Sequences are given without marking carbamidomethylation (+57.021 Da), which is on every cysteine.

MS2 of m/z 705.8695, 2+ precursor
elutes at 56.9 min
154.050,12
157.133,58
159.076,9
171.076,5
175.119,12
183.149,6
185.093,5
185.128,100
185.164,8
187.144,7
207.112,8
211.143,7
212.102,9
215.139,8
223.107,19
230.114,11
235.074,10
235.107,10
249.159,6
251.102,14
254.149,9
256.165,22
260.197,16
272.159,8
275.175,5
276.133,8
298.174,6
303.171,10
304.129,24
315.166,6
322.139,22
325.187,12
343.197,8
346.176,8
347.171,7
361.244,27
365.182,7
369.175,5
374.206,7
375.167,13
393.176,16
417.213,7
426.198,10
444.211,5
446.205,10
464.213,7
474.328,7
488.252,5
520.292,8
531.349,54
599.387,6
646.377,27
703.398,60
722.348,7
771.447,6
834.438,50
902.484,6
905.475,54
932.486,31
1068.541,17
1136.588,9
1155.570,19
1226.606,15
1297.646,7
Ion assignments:
y2 +LK 260.197
y3 +T 361.244
y4 +L 474.328
y5 +G 531.349
y6 +N(+0.98) 646.377
y7 +G 703.398
y8 +M 834.438
y9 +A 905.475
y10 +Y 1068.541
y11 +S 1155.570
y12 +A 1226.606
y13 +A 1297.646
b2 +IA 185.128
b3 +A 256.165
b4 +S 343.197
b4-H2O 325.187
b5-H2O 488.252
a2 157.133
internal AS 159.076
internal LT-CO 187.144
internal YA-CO 207.112
internal AAS-H2O 212.102
internal LT 215.139
internal SY-CO 223.107
internal AAS 230.114
internal YA 235.107
internal SY 251.102
internal GLT-H2O 254.149
internal GLT 272.159
internal ASY-H2O 304.129
internal ASY 322.139
internal AASY 393.176
Best match: IAASYAMGN(+0.98)GLTLK
Probability correct: 99%
Runners-up: -
Mods: deamidation on N9; Molecular formula: C62H103N15O20S; Theoretical neutral mass: 1409.7225 Da; Error: +1.4 ppm; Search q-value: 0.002; Neutral mass: 1409.724 Da; Residues whose order the peaks leave open: L13-K14

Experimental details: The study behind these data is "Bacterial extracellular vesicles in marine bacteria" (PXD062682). Conditions of this sample: organism: marine metagenome; setting: surface seawater, about 6 m depth, South Pacific Ocean. Proteins were cut into peptides with trypsin. The instrument was Q Exactive HF, and the fragmentation method was HCD.